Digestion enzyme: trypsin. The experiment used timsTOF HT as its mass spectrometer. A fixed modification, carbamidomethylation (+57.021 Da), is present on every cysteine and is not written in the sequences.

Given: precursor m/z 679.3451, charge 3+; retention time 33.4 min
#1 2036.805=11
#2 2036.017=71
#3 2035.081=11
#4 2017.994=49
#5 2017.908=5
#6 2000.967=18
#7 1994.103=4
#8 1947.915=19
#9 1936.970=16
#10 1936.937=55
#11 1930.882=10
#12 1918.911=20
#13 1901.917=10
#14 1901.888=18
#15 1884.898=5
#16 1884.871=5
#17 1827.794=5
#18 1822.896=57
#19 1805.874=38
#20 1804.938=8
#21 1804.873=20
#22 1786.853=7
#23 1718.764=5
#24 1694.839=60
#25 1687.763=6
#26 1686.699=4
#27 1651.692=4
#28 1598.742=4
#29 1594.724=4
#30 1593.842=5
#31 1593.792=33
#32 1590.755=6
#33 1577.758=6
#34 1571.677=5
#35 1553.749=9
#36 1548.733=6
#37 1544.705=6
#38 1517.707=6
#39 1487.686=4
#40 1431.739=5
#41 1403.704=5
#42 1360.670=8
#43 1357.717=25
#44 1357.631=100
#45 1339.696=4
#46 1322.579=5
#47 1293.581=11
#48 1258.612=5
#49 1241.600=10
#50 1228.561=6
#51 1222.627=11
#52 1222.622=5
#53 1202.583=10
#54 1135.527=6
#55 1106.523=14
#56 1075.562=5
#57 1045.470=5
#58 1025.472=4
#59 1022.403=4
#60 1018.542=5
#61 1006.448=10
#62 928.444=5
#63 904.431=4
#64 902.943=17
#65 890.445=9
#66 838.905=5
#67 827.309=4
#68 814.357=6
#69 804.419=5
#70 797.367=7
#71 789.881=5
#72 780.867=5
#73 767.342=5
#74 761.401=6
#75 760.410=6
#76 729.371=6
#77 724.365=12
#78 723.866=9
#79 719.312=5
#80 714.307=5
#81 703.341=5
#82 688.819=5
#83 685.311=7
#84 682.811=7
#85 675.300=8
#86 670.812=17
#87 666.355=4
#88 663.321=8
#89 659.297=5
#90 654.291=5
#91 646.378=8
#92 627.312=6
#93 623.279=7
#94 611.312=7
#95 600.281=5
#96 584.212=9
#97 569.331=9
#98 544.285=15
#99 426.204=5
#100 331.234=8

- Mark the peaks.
  - y3 +LAK, 331.234
- y6 +SID, 646.378
- y7 +D, 761.401
- y8 +E, 890.445
- y9 +K, 1018.542
- y10 +G, 1075.562
- y11 +F, 1222.627
- y13++ +SH, 723.866
- y14 +F, 1593.792
- y15 +T, 1694.839
- y16 +Q, 1822.896
- y17 +N, 1936.937
- b14, 1590.755
- y16-H2O, 1804.873
- y16-NH3, 1805.874
- y16-H2O++, 902.943
- b15-H2O, 1687.763
- p, 2036.017
- y13++ 13C, 724.365

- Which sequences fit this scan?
  VNQTFSHFGKEDSIDLAK
Chance of being right: 0.99
Close rivals: none

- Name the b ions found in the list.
  b14.

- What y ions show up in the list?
  y3, y6, y7, y8, y9, y10, y11, y13, y14, y15, y16 and y17.

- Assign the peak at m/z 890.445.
  Assignment for m/z 890.445: y8, i.e. the last 8 residues (EDSIDLAK), charge 1+.